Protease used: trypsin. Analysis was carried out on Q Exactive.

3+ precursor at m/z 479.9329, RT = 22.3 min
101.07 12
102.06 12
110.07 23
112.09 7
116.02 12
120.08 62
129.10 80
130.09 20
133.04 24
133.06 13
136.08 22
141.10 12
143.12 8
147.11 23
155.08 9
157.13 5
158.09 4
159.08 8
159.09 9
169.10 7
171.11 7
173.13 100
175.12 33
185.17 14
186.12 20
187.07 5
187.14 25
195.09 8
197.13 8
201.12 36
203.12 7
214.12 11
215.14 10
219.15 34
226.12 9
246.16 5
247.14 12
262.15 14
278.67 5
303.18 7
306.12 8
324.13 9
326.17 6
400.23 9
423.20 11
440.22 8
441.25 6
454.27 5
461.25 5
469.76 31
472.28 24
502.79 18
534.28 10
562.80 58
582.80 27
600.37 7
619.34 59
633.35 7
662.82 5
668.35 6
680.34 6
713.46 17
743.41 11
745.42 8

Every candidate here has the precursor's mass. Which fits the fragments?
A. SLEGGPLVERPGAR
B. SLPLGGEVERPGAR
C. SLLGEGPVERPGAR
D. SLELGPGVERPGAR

Answer: C

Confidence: 99%
Peak annotations:
102.06	Imm-E
112.09	Imm-R-NH3
158.09	y1-NH3
173.13	a2
175.12	y1
201.12	b2
226.12	internal PGA
246.16	y2
278.67	y5++
303.18	y3
326.17	internal PVE
400.23	y4
440.22	internal ERPG
441.25	y8++
461.25	y9-NH3++
469.76	y9++
534.28	y10++
562.80	y11++
619.34	y12++
668.35	y6-NH3